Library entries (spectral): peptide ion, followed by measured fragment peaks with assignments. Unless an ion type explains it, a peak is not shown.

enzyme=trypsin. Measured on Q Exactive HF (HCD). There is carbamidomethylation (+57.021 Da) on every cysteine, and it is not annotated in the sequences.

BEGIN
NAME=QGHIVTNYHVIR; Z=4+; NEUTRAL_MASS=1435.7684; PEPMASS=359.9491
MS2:
110.0717 [1000] "immonium H"
136.0759 [418] "immonium Y"
175.1193 [317] "y1"
195.0880 [154] "internal GH"
216.0984 [146] "internal TN"
262.6684 [255] "y4(2+)"
288.2027 [296] "y2"
305.1365 [118] "b3-18"
306.1198 [734] "b3-17"
323.1469 [72] "b3"
344.2014 [98] "y5(2+)"
387.2715 [583] "y3"
401.2233 [76] "y6(2+)"
419.2034 [275] "b4-17"
451.7467 [184] "y7(2+)"
501.2807 [80] "y8(2+)"
518.2725 [147] "b5-17"
524.3306 [463] "y4"
687.3962 [192] "y5"
801.4331 [81] "y6"
902.4824 [132] "y7"
END
Conf.: 0.99